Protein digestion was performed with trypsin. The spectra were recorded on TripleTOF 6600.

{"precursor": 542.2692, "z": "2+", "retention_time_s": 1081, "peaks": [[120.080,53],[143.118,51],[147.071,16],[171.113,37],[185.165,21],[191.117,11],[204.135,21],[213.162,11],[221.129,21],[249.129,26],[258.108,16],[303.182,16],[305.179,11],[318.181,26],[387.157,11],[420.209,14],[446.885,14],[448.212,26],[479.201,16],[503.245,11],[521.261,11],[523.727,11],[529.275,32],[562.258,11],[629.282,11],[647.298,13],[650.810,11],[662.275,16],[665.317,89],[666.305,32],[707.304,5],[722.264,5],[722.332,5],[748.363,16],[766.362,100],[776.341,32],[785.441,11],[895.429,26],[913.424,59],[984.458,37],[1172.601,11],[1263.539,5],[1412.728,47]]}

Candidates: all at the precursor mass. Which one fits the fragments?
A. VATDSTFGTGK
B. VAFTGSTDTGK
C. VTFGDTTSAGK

B: VAFTGSTDTGK. The counts of b and y ions that match are 6 for A, 10 for B and 3 for C.

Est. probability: 99%
Peak labels: 204.135 = y2; 305.179 = y3; 420.209 = y4; 521.261 = y5; 665.317 = y7; 766.362 = y8; 913.424 = y9; 984.458 = y10; 171.113 = b2; 318.181 = b3; 503.245 = y5-H2O; 647.298 = y7-H2O; 895.429 = y9-H2O; 448.212 = y9-H2O 2+; 143.118 = a2; 120.080 = immonium F